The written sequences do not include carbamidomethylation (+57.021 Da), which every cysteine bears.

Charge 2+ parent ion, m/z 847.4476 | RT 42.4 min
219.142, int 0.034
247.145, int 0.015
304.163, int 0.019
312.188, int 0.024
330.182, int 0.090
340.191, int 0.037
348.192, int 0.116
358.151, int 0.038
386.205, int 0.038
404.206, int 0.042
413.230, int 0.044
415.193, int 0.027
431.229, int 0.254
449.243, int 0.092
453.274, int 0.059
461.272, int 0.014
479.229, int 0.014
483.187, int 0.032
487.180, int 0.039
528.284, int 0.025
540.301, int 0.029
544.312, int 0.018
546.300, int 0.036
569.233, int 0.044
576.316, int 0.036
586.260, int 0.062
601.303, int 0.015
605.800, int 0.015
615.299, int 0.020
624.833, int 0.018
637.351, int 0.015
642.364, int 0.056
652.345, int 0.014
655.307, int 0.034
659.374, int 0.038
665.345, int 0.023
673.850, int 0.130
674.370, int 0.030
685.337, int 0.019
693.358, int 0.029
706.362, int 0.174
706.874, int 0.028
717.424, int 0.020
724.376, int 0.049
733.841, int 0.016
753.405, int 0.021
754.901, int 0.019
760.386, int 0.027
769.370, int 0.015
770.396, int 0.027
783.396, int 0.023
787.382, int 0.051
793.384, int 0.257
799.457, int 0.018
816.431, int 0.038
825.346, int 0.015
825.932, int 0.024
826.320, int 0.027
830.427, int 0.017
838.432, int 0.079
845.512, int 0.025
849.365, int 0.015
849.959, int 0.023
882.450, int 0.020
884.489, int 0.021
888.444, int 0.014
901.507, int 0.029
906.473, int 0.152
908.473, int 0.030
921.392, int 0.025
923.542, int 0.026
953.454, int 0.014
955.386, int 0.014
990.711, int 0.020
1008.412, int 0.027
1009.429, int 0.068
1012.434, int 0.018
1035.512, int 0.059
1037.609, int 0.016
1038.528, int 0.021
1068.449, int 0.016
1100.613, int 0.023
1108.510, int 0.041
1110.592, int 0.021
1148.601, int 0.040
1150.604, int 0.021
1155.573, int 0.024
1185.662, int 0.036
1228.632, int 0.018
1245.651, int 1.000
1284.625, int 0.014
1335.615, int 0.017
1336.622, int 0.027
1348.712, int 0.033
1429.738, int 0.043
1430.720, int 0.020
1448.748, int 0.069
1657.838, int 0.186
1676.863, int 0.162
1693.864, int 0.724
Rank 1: FVTTPIEISMNSVQK, 99%
Molecular formula: C75H124N18O24S
Calculated monoisotopic mass: 1692.8757 Da
Precursor error: +2.9 ppm
Cleavages seen: 9 of 14
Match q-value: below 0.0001
Peak annotations:
* 247.145 = b2
* 330.182 = b3-18
* 348.192 = b3
* 431.229 = b4-18
* 449.243 = b4
* 453.274 = internal PIEI
* 461.272 = y4
* 528.284 = b5-18
* 540.301 = internal PIEIS
* 546.300 = b5
* 659.374 = b6
* 665.345 = y12-17^2
* 673.850 = y12^2
* 706.362 = y6
* 724.376 = y13^2
* 770.396 = b7-18
* 793.384 = y7
* 838.432 = parent-18^2
* 888.444 = y8-18
* 901.507 = b8
* 906.473 = y8
* 1035.512 = y9
* 1148.601 = y10
* 1228.632 = y11-17
* 1245.651 = y11
* 1429.738 = y13-18
* 1430.720 = y13-17

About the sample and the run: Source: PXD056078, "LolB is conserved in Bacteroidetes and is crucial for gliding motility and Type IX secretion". This sample is of Flavobacterium johnsoniae origin. The proteins underwent trypsin digestion. Data acquired on timsTOF Pro.